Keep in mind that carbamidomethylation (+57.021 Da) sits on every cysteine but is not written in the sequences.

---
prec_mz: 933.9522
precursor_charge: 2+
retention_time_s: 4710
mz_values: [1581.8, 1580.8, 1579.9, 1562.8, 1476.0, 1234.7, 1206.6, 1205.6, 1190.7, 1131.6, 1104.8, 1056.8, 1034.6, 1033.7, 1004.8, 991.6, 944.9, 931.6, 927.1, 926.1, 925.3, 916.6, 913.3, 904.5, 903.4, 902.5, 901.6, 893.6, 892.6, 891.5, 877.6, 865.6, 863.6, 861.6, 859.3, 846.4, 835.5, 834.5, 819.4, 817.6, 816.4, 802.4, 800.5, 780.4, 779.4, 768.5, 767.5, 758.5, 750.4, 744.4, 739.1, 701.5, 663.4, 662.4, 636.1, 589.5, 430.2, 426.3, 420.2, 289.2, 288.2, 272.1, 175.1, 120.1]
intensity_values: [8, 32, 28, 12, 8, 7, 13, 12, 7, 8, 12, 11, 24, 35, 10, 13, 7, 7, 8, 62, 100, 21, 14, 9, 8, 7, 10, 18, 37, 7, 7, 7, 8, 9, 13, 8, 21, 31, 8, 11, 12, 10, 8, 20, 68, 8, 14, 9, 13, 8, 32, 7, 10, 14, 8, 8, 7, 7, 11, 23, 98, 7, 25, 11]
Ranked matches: {"QFDRDGDGLLAFEDLR": "confident, 99%"}
Elemental formula: C81H123N23O28; Error: -0.5 ppm; Intensity explained: 48%; Order taken from the database: Q1-D3, R4-D5, G6-D7, A11-D14
Assignments: y1+ = 175.1, y2+ = 288.2, y6+ = 750.4, y7+ = 863.6, y9+ = 1033.7, y11+ = 1205.6, y13++ = 739.1, b5+ = 662.4, b7+ = 834.5, b8+ = 891.5, b14+ = 1579.9, y7-NH3+ = 846.4, y10-NH3+ = 1131.6, b6-H2O+ = 701.5, b7-H2O+ = 816.4, b14-NH3+ = 1562.8, p-H2O++ = 925.3, immonium F = 120.1, b7+ 13C = 835.5, y9+ 13C = 1034.6, b14+ 13C = 1580.8

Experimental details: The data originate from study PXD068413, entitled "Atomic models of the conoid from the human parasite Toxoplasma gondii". The sample under study is from Toxoplasma gondii. The peptides come from proteins digested with trypsin. The data come from Orbitrap Eclipse. Fragment m/z values are accurate only to about 0.5.